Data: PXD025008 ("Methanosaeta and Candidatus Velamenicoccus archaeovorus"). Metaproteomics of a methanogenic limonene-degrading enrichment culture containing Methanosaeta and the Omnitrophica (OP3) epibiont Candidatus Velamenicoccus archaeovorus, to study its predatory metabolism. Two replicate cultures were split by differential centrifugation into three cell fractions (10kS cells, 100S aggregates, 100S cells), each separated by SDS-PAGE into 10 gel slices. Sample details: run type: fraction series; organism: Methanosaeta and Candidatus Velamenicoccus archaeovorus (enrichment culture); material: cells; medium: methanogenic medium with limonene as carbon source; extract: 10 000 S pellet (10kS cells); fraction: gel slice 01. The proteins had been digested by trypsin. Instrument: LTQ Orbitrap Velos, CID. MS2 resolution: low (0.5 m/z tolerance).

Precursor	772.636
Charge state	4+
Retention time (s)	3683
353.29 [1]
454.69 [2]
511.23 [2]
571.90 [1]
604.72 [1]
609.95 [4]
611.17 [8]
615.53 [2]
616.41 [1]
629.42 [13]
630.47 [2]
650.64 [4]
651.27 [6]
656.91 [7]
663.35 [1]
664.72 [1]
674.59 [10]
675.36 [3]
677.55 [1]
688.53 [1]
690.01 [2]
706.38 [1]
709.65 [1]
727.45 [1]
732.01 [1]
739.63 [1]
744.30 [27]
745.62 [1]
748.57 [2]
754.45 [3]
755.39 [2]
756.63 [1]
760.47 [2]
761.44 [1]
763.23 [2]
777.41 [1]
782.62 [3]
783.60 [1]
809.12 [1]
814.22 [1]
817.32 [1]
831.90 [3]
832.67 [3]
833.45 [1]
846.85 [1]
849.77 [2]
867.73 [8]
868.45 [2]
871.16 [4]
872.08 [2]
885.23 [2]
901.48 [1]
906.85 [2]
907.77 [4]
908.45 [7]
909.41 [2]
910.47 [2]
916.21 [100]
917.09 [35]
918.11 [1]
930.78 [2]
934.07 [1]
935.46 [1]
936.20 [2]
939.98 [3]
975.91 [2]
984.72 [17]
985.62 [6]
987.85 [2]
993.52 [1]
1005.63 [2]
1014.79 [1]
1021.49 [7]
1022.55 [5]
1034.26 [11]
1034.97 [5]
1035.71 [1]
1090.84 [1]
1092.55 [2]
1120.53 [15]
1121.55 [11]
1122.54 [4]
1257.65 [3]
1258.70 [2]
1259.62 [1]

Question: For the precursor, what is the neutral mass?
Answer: The value is 3086.515 Da, the product of (m/z − 1.00728) and 4.

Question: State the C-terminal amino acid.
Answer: R, arginine.

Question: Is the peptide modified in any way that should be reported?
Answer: None.

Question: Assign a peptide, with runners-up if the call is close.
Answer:
- DRDYINMIVHPAVTDEGTLIENRYPR [0.99]

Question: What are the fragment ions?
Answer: 916.21 [y16^2], 984.72 [y17^2], 1120.53 [b9], 629.42 [b10^2], 1034.26 [y18^2], 1121.55 [b9 M+1], 674.59 [y11^2], 611.17 [y16^3], 867.73 [y15^2], 908.45 [b7], 656.91 [y17^3], 1021.49 [b8], 1022.55 [b8 M+1], 609.95 [y10^2], 871.16 [b15^2], 782.62 [y13^2], 1257.65 [b10], 831.90 [y14^2], 1258.70 [b10 M+1], 760.47 [b6-17], 909.41 [b7 M+1], 761.44 [b6-17 M+1]

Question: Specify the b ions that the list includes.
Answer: b7, b8, b9, b10 and b15.

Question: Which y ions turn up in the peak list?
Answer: y10, y11, y13, y14, y15, y16, y17 and y18.

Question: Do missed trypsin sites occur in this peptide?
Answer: 2, located after R2 and R23.

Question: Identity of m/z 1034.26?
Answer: m/z 1034.26 corresponds to y18^2, i.e. the last 18 residues (VHPAVTDEGTLIENRYPR), charge 2+.